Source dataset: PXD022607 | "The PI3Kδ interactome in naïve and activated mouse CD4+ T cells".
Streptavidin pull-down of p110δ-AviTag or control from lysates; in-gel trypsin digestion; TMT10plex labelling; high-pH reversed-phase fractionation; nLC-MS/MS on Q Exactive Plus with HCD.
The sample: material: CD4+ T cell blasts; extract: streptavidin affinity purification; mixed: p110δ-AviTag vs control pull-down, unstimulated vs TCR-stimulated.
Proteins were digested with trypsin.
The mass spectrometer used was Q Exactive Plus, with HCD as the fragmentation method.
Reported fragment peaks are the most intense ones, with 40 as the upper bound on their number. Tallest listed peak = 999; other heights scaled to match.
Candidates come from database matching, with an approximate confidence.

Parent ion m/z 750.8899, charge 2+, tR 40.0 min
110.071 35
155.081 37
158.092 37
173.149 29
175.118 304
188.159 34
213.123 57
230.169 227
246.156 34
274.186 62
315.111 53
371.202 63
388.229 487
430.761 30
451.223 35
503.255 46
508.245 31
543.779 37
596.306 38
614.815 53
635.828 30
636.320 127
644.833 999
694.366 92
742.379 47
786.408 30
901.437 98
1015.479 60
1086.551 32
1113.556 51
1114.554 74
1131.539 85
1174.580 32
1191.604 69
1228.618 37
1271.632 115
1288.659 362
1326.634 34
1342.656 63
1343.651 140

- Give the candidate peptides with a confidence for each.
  {"[Acetyl]-AVPGC[Carbamidomethyl]NK[TMT6plex]DNVR": "near certain"}

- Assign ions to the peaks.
  y9++ 644.833; y3 388.229; y9 1288.659; y1 175.118; tag ion 230.169; y9-NH3++ 636.320; y9-NH3 1271.632; int. PGC[Carbamidomethyl]NK[TMT6plex]D 901.437; y10++ 694.366; y8 1191.604; y3-NH3 371.202; y2 274.186; b2 213.123; int. PGC[Carbamidomethyl] 315.111; b8 1113.556; precursor-NH3++ 742.379; y4 503.255; y8++ 596.306; int. PG 155.081; y1-NH3 158.092; y8-NH3 1174.580; y9-H2O++ 635.828; int. PGC[Carbamidomethyl]NK[TMT6plex] 786.408; y5++ 430.761

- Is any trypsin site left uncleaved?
  Number missed: 1, directly after K7.

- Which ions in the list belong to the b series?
  b2 and b8.